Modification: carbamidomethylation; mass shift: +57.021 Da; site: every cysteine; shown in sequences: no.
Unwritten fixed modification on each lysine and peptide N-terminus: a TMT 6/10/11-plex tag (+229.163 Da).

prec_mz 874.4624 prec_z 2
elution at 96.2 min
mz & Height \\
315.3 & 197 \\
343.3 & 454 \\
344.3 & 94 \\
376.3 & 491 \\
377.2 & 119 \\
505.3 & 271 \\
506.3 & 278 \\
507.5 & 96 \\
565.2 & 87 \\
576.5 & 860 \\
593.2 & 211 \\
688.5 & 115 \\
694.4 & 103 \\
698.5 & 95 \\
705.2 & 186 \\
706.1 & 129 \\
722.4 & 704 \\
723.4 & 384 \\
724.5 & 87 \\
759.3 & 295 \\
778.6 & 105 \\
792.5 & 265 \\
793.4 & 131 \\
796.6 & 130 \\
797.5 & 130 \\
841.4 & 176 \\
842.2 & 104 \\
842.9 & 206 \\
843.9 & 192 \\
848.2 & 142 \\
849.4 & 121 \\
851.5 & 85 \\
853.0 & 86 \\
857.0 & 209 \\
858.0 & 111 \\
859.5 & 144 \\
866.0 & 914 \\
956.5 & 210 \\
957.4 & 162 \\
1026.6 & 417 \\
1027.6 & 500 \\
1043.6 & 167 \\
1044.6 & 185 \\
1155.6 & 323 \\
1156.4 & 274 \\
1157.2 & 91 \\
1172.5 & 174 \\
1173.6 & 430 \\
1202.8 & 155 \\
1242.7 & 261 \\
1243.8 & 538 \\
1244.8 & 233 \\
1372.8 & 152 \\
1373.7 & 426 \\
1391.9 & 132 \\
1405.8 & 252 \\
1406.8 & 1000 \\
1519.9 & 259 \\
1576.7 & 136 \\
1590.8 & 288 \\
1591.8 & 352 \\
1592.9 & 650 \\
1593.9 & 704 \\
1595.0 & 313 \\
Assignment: IYSEFSSEAEK (high)
Modified residues: only the fixed ones
Matched intensity: 46%
Backbone bonds with an ion: 9 of 10
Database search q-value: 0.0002
Source protein: Adhesive plaque matrix protein (PAPYR_3585, A0ABQ8ULY4)
Protein positions: 1931-1941
Organism: Paratrimastix pyriformis
Residues the ladder does not order: F5-S6
What each peak is: [(376.3, "y1"), (505.3, "y2"), (576.5, "y3"), (792.5, "y5"), (1026.6, "y7"), (1155.6, "y8"), (1242.7, "y9"), (1405.8, "y10"), (343.3, "b1"), (506.3, "b2"), (593.2, "b3"), (722.4, "b4"), (956.5, "b6"), (1043.6, "b7"), (1172.5, "b8"), (1243.8, "b9"), (1372.8, "b10"), (688.5, "y4-NH3"), (851.5, "b5-H2O"), (315.3, "a1"), (565.2, "a3"), (694.4, "a4 or y10-H2O 2+"), (377.2, "y1 isotope"), (507.5, "b2 isotope"), (723.4, "b4 isotope"), (793.4, "y5 isotope"), (957.4, "b6 isotope"), (1156.4, "y8 isotope"), (1244.8, "b9 isotope")]

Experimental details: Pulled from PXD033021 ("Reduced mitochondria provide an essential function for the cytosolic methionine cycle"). organism=Paratrimastix pyriformis. The sample: material: cells; tmt channels: differential centrifugation subcellular fractions (LOPIT). Protease for the digest: trypsin. Spectra were acquired by CID fragmentation; the instrument was Orbitrap Fusion. Fragment masses are of low resolution, good to about 0.5 m/z.